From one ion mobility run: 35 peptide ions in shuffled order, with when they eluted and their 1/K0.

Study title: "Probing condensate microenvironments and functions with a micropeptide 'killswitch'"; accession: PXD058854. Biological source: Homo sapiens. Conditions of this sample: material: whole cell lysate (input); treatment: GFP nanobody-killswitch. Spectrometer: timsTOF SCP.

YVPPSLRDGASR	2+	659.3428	18.6	0.962
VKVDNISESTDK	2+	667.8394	14.7	0.942
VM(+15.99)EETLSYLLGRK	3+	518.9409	43.7	0.802
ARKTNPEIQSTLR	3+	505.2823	14.3	0.821
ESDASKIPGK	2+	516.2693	11.3	0.857
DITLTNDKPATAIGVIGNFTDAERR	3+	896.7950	45.3	1.138
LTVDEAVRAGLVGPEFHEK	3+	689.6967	39.7	0.950
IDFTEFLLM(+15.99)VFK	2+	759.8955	64.4	1.033
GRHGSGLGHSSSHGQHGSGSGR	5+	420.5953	9.6	0.765
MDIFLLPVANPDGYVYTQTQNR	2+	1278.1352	59.1	1.331
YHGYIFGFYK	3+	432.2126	39.0	0.746
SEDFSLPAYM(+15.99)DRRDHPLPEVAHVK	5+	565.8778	36.4	0.844
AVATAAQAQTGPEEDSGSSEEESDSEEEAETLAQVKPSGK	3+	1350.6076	31.0	1.214
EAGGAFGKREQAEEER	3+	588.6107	11.8	0.869
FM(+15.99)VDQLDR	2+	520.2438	30.2	0.846
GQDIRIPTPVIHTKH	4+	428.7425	27.2	0.781
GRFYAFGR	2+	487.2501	23.9	0.841
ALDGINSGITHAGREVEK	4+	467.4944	24.0	0.784
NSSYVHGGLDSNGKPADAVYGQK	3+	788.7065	20.6	0.954
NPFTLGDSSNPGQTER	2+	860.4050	28.1	1.060
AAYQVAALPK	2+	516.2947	26.9	0.889
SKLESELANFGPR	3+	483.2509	33.6	0.779
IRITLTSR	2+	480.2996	23.7	0.837
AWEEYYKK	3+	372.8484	18.8	0.702
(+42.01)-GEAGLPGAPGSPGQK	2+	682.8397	18.6	0.982
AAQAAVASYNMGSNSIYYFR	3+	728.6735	41.7	1.000
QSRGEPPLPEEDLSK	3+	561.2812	24.4	0.811
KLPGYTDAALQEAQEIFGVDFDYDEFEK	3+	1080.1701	61.7	1.124
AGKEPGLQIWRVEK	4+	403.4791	29.8	0.720
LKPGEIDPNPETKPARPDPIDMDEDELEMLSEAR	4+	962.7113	43.6	0.998
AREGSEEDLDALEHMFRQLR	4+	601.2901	46.9	0.861
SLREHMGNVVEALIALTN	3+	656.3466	58.1	0.832
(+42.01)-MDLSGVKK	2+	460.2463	24.3	0.795
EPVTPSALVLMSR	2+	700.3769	43.4	0.984
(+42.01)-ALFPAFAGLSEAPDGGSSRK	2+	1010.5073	55.9	1.263